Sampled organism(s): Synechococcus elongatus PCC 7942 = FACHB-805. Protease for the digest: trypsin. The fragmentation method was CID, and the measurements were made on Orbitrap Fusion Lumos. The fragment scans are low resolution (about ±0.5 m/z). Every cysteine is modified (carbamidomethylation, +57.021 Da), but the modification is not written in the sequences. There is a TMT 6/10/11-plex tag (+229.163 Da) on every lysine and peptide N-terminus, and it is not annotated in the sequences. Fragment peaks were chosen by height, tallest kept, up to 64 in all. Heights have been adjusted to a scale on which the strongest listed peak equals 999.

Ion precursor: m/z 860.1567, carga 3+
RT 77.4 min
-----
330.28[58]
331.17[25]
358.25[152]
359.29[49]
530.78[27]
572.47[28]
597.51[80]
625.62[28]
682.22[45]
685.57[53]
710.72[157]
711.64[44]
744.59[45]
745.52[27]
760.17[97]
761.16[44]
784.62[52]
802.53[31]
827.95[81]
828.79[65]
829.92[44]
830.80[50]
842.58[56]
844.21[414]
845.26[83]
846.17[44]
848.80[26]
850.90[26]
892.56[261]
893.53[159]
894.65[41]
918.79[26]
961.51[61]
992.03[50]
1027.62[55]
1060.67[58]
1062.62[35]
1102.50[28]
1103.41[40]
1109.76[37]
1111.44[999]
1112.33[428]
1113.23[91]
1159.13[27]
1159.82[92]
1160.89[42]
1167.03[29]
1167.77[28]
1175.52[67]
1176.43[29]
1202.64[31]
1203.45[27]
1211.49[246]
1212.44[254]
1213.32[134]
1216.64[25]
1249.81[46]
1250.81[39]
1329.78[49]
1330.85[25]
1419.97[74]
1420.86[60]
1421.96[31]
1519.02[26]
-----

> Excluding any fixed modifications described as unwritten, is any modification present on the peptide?
No reportable modification.

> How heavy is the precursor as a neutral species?
2577.448 Da, which is the difference m/z − 1.00728 multiplied by 3.

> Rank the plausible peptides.
1) QPAAFCGVVGLKPTYGLVSR | 0.99

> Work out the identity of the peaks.
330.28 is a1 | 358.25 is b1 | 359.29 is b1 13C | 597.51 is b4 | 625.62 is y9(2+) | 682.22 is y10(2+) | 710.72 is y11(2+) | 744.59 is b5 | 745.52 is b5 13C | 760.17 is y12(2+) | 844.21 is b12(2+) | 892.56 is y8 | 893.53 is y8 13C | 961.51 is b7 | 1060.67 is b8 | 1062.62 is y18(2+) | 1109.76 is b17(2+) | 1111.44 is y19(2+) | 1216.64 is b10 | 1249.81 is y9 | 1250.81 is y9 13C | 1329.78 is b11 | 1330.85 is b11 13C | 1419.97 is y11 | 1420.86 is y11 13C | 1519.02 is y12

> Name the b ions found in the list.
b1, b4, b5, b7, b8, b10, b11, b12 and b17.

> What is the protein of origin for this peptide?
Glutamyl-tRNA(Gln) amidotransferase subunit A (gatA, Q31LC2), residues 177 to 196; number of other genes with the same peptide: 1.

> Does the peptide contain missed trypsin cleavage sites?
No site was missed.

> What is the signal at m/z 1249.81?
m/z 1249.81 is labelled y9, which refers to the last 9 residues (KPTYGLVSR), charge 1+.